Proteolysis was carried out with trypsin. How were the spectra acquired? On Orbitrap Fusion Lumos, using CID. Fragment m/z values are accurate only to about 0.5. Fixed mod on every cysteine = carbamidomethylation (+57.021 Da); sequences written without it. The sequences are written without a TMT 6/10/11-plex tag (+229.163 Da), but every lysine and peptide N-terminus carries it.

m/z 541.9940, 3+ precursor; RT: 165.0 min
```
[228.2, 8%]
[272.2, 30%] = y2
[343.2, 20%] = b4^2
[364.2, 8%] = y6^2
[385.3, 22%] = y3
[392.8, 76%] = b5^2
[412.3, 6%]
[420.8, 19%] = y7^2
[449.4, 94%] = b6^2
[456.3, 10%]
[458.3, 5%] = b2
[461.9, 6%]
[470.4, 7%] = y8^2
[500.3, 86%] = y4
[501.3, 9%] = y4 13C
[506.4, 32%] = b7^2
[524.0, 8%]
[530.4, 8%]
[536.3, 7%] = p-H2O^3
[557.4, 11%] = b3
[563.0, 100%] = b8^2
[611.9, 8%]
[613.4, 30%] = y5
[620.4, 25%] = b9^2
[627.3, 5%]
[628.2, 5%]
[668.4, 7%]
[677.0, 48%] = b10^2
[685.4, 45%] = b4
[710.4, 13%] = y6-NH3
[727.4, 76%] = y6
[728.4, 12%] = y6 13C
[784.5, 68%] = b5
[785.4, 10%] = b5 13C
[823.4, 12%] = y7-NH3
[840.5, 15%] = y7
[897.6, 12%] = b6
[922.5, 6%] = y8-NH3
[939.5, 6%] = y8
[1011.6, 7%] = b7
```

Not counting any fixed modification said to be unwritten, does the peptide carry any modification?
No, none.

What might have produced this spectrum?
VEVQVLNIDIPR
Confidence in the match: 99%

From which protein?
S1 RNA-binding domain-containing protein 1 (SRBD1, Q8N5C6), residues 973 to 984.

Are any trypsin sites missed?
Missed cleavages: none.